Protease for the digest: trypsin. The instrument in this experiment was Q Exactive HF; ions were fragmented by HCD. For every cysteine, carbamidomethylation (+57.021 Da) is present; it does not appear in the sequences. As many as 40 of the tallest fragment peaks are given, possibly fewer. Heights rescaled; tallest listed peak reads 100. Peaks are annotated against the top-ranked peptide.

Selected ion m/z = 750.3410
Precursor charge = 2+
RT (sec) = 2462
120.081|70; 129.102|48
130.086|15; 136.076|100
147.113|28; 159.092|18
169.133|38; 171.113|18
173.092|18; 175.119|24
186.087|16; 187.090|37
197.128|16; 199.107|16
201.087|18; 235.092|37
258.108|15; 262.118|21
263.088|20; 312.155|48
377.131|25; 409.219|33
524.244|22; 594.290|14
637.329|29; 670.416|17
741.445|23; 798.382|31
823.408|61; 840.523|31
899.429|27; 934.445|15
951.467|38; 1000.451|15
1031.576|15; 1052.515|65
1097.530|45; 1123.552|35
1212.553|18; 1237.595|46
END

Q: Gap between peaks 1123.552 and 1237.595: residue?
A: Here the gap is 114.043, a match for asparagine (N) with its residue mass of 114.043.

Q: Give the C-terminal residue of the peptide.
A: Arginine, i.e. R.

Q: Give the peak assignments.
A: y1 +R = 175.12, y3 +YA = 409.22, y4 +D = 524.24, y5 +I = 637.33, y6 +W = 823.41, y7 +Q = 951.47, y8 +T = 1052.52, y9 +A = 1123.55, y10 +N = 1237.60, b2 +MM = 263.09, b3 +N = 377.13, y7-NH3 = 934.45, a2 = 235.09, int AT = 173.09, int NA = 186.09, immonium Y = 136.08, immonium W = 159.09

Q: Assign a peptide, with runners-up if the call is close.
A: MMNATQWIDYAR
Assignment confidence: high

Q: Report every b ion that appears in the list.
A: b2 and b3.

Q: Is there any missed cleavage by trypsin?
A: No site was missed.

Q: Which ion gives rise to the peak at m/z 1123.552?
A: The m/z 1123.552 peak is y9, meaning the last 9 residues (ATQWIDYAR), charge 1+.